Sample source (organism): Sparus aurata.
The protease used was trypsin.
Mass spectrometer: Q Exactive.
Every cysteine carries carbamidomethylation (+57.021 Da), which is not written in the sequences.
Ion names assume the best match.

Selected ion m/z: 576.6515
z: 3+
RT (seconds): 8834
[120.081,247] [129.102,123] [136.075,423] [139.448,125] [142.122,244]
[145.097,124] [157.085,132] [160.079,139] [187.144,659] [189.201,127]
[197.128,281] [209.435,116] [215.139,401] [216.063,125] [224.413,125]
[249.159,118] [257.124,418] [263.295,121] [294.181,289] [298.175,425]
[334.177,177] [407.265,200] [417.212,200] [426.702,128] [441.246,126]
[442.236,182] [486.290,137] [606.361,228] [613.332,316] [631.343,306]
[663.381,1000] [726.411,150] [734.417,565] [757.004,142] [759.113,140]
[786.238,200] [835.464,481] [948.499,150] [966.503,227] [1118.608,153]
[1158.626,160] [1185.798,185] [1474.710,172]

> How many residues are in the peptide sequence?
16 residues.

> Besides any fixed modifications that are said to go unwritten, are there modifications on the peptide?
Nope.

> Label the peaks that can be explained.
y2 = 294.181; y3 = 407.265; y5 = 606.361; y6 = 663.381; y7 = 734.417; y8 = 835.464; y9 = 966.503; b2 = 215.139; y1-H2O = 129.102; y9-H2O = 948.499; y11-H2O = 1118.608; b2-H2O = 197.128; b3-H2O = 298.175; b6-H2O = 631.343; a2 = 187.144; int. GAQ = 257.124; int. LYG = 334.177; int. LMTA = 417.212; immonium F = 120.081; immonium Y = 136.075

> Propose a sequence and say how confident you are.
ITTLYGLMTAGAQLFK
ID confidence: 0.99
Competing matches: none

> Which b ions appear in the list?
b2.

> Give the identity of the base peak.
The signal at m/z 663.381 is annotated y6: the last 6 residues (GAQLFK), charge 1+.